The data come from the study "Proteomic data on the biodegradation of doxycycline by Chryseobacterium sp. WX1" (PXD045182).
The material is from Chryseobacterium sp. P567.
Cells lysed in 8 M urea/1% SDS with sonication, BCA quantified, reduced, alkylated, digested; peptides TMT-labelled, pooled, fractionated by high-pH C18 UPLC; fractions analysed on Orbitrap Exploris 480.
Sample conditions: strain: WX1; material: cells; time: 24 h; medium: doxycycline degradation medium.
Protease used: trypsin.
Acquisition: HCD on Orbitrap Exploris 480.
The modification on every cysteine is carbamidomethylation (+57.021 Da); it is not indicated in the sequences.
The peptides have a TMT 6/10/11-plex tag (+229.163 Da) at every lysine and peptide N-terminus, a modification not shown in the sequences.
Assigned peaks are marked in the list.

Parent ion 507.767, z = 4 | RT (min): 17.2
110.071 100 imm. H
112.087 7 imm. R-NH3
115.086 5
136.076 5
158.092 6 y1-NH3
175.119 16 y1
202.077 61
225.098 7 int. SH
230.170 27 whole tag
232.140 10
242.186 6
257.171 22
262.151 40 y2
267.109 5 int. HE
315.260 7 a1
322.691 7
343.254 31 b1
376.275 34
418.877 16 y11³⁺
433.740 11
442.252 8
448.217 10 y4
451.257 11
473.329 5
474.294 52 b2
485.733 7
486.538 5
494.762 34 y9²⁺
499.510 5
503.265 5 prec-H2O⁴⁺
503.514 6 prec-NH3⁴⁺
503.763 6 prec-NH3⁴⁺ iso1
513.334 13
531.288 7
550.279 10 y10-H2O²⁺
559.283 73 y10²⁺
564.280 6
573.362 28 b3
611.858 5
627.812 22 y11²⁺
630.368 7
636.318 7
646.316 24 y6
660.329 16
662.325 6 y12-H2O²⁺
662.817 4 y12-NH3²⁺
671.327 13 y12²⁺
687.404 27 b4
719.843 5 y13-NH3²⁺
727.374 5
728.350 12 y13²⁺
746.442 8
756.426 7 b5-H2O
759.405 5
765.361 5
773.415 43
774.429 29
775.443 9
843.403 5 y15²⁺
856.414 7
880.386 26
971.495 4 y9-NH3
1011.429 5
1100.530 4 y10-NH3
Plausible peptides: {"IMVNSHESVRPTGESR": "99%"}
PTMs: only the fixed ones
Bond coverage: 11 of 15
Precursor neutral mass: 2027.039 Da
Order not shown by the fragments: S8-R10, P11-T12, G13-E14
Apparently also in the isolation window: YNEEDMHK, 3+, precursor 508.59. Ions: y1 376.28, y2 513.33, b3 636.32, y4 759.41, b4 765.36, b5 880.39, b6 1011.43